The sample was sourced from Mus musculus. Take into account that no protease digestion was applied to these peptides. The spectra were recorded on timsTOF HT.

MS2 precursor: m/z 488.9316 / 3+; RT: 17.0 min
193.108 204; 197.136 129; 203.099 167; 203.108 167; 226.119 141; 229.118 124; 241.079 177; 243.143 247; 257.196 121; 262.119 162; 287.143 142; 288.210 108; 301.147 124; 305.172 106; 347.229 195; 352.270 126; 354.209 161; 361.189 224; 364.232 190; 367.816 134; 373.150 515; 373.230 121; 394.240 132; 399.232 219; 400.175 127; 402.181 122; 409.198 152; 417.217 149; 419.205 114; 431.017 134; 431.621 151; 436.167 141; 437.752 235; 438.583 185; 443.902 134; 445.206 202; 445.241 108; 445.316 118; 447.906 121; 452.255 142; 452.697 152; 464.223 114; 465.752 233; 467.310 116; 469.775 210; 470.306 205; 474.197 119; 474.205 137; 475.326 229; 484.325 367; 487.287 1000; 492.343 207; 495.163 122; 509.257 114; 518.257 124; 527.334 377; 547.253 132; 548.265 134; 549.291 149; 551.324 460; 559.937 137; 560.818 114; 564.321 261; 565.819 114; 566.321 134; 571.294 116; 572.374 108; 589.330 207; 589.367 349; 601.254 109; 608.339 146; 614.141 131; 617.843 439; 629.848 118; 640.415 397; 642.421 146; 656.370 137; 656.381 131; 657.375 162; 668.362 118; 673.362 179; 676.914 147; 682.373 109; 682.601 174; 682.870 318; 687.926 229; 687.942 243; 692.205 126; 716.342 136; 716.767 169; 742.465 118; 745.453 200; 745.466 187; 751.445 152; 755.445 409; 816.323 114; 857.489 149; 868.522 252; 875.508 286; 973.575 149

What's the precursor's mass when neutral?
M = (m/z − 1.00728) × 3 = 1463.773 Da.

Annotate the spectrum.
347.23 is y3; 475.33 is y4; 589.37 is y5; 745.45 is y7; 373.23 is y7^2; 437.75 is y8^2; 973.58 is y9; 487.29 is y9^2; 560.82 is y10^2; 589.33 is y11^2; 617.84 is y12^2; 682.37 is y13^2; 364.23 is y7-H2O^2; 857.49 is y8-NH3; 673.36 is y13-H2O^2; 474.20 is b5-H2O; 203.10 is a2; 262.12 is int. GGF; 361.19 is int. GGFV; 399.23 is int. GVNK; 470.31 is int. VNKK; 484.33 is int. NKKL

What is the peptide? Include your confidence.
TEGGFVEGVNKKLS (99%)

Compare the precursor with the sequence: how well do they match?
A theoretical m/z of 488.9279 puts the error at +7.5 ppm.

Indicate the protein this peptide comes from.
Bile salt-activated lipase (Cel, Q64285), residues 28 to 41.